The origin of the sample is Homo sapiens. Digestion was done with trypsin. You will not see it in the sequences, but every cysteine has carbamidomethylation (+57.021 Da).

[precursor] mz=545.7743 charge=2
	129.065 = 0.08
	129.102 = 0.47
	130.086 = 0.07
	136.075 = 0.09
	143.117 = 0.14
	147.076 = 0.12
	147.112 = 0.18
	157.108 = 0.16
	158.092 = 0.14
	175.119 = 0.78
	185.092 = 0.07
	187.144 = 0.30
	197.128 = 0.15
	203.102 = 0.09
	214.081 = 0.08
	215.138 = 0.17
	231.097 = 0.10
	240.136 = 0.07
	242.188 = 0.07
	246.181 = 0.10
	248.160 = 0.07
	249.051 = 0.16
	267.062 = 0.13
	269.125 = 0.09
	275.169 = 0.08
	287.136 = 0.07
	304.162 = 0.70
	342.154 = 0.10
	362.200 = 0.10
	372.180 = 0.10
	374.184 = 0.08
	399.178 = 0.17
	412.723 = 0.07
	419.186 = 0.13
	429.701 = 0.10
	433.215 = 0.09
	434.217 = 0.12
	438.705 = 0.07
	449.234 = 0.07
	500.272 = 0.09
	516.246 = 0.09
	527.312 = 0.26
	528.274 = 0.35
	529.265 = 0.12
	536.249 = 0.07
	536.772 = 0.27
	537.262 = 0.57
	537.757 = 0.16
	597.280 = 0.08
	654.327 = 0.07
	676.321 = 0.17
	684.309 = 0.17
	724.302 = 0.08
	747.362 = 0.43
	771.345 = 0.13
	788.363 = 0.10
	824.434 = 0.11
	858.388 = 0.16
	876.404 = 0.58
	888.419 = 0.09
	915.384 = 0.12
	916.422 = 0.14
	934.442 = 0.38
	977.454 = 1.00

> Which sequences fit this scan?
1) ITEAEKN[Deamidated]ER (confidence 99%)

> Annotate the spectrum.
mz,ion
175.119,y1
304.162,y2
419.186,y3
676.321,y5
747.362,y6
374.184,y6++
876.404,y7
438.705,y7++
977.454,y8
215.138,b2
916.422,b8
157.108,y1-H2O
158.092,y1-NH3
287.136,y2-NH3
529.265,y4-H2O
858.388,y7-H2O
429.701,y7-H2O++
197.128,b2-H2O
187.144,a2
536.772,parent-H2O++
537.262,parent-NH3++
203.102,int TE-CO
231.097,int TE

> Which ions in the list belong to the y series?
y1, y2, y3, y5, y6, y7 and y8.